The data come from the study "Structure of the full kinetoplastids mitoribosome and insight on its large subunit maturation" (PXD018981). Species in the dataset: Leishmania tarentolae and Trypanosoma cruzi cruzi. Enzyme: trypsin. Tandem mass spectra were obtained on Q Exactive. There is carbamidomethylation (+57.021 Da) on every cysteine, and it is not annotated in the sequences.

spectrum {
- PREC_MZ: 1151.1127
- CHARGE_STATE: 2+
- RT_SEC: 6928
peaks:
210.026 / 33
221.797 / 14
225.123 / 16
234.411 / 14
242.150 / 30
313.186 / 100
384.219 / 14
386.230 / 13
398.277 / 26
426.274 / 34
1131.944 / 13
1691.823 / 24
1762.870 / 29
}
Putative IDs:
1. IQAIIADNTIENTSLSQWRK | 0.90
Modified residues: none
Calculated mass: 2300.2125 Da
Mass error: -0.7 ppm
Intensity explained: 72%
Protein's organism: Leishmania tarentolae
Precursor neutral mass: 2300.211 Da
Order taken from the database: I1-Q2, D7-K20
Assigned peaks: 1691.823: y14 | 1762.870: y15 | 242.150: b2 | 313.186: b3 | 426.274: b4 | 225.123: b2-NH3 | 398.277: a4